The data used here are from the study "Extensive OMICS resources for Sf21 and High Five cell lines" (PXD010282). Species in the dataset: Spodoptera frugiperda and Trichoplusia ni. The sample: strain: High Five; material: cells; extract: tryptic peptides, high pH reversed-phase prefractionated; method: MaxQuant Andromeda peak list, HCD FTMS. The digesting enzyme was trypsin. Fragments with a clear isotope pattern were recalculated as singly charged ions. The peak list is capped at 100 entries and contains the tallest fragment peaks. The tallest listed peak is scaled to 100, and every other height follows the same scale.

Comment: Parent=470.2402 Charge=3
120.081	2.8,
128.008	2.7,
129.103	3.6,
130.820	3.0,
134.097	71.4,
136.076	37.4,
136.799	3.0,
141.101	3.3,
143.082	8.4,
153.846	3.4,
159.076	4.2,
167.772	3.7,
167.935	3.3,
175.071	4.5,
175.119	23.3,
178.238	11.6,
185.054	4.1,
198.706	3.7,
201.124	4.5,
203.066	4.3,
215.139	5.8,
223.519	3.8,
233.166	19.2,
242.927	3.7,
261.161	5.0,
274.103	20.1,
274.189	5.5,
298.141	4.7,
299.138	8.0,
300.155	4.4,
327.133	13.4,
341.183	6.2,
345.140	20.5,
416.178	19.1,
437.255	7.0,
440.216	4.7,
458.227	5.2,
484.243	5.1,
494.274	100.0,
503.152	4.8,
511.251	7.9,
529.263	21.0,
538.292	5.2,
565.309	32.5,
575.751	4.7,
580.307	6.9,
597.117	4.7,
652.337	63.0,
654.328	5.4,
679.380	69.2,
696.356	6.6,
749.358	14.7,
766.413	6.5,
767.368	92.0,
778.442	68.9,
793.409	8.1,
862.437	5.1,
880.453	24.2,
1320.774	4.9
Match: AASDALIDSAGYVR
Confidence in the match: secure
PTMs: none | Formula: C60H97N17O22 | Calculated mass: 1407.6994 Da | Explained intensity: 58% | Observed mass: 1407.699 Da | Stretches of unproven order: S3-D4
Explained peaks: 494.274 [y4] | 767.368 [y7] | 652.337 [y6] | 136.076 [immonium Y] | 565.309 [y5] | 880.453 [y8] | 175.119 [y1] | 529.263 [b6] | 345.140 [b4] | 274.103 [int. ASD] | 416.178 [b5] | 749.358 [y7-H2O] | 327.133 [b4-H2O] | 143.082 [b2] | 511.251 [b6-H2O] | 437.255 [y3] | 274.189 [y2] | 862.437 [y8-H2O] | 175.071 [int. SD-CO] | 300.155 [int. DAL] | 203.066 [int. SD] | 159.076 [int. AS] | 185.054 [int. SD-H2O]